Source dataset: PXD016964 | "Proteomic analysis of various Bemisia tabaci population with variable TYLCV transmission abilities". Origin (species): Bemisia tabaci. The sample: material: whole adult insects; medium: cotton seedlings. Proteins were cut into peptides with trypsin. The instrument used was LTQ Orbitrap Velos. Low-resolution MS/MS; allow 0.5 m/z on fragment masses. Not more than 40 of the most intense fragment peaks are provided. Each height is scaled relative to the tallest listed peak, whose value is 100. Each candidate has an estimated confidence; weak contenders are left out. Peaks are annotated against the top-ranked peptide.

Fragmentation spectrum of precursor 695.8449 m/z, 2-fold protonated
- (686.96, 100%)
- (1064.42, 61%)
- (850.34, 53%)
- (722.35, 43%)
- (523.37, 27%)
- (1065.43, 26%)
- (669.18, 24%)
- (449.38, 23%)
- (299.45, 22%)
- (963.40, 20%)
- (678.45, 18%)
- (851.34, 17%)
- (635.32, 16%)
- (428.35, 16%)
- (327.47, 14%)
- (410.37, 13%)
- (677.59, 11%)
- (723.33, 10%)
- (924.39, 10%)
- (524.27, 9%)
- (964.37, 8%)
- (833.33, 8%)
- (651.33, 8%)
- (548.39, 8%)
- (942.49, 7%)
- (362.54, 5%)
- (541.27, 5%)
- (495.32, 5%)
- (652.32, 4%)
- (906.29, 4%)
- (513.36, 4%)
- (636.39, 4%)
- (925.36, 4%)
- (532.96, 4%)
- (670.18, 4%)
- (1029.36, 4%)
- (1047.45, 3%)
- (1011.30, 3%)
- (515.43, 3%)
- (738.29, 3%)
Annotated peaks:
mz,ion
686.96,p-H2O²⁺
1064.42,y10
850.34,y8
722.35,y7
523.37,b4-H2O
1065.43,y10 isotope
669.18,b5
449.38,y4
963.40,y9
851.34,y8 isotope
635.32,y6
428.35,b3
723.33,y7 isotope
924.39,b8-H2O
524.27,b4-H2O isotope
964.37,y9 isotope
833.33,y8-NH3
651.33,b5-H2O
548.39,y5
942.49,b8
541.27,b4
513.36,a4
636.39,y6 isotope
532.96,y10²⁺
670.18,b5 isotope
1029.36,b9
1047.45,y10-NH3
1011.30,b9-H2O
738.29,b6-H2O
Peptide: YYTIQSSVSTNK
Probability: 0.99
Calculated mass: 1389.6776 Da | Precursor error: -1.7 ppm | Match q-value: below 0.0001 | Order not shown by the fragments: T10-K12